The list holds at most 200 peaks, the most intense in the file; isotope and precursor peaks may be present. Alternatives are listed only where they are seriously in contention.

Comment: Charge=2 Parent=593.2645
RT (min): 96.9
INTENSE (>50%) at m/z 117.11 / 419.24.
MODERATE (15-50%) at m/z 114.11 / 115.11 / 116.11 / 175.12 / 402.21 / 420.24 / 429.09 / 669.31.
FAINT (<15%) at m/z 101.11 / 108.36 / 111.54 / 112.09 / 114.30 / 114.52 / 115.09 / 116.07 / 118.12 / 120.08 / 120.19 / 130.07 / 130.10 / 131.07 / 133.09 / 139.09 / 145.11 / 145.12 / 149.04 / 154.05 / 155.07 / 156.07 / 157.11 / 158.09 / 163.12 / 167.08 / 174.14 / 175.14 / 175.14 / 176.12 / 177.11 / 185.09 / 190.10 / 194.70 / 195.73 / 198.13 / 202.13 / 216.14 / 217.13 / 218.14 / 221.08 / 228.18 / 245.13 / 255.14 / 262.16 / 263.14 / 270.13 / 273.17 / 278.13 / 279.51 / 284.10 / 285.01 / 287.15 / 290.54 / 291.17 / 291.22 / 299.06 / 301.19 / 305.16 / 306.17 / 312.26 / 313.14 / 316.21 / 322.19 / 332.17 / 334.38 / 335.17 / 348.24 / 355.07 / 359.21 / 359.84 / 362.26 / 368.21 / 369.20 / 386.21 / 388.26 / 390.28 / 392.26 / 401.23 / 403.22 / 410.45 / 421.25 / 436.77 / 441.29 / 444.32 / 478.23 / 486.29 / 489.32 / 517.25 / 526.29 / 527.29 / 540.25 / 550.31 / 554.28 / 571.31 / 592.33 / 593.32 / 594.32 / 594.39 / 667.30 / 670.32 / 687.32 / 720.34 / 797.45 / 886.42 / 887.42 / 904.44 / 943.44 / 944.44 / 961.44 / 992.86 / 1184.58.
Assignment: [iTRAQ4plex]-GPS[Phospho]WDPFR (99%)
Molecular formula: C49[13C]3H73N13[15N]O16P; Cleavages seen: 4 of 7; From protein: Heat shock protein beta-1 (HSPB1, P04792); Residues: 13-20; Taxon: Homo sapiens; Precursor neutral mass: 1184.514 Da; Order taken from the database: P2-D5
Ion assignments: 175.12 y1, 322.19 y2, 419.24 y3, 202.13 b1, 157.11 y1-H2O, 158.09 y1-NH3, 305.16 y2-NH3, 401.23 y3-H2O, 402.21 y3-NH3, 886.42 y7-H3PO4, 368.21 b3-H3PO4, 554.28 b4-H3PO4, 669.31 b5-H3PO4, 174.14 a1, 217.13 internal PF-CO, 245.13 internal PF, 112.09 R-NH3 immonium, 120.08 F immonium, 145.11 intact tag, 114.11 reporter ion, 115.11 reporter ion, 116.11 reporter ion, 117.11 reporter ion, 118.12 reporter ion 13C, 176.12 y1 13C, 218.14 internal PF-CO 13C, 306.17 y2-NH3 13C, 403.22 y3-NH3 13C, 420.24 y3 13C, 421.25 y3 13C2, 670.32 b5-H3PO4 13C, 887.42 y7-H3PO4 13C

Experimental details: Biological source: Homo sapiens. Conditions of this sample: strain: HCT116; material: cells; extract: IMAC phosphopeptide enrichment; itraq mix: metastatic clone (116, 117) and non-metastatic parent clone (114, 115). Digestion was done with trypsin. Spectra from LTQ Orbitrap Velos.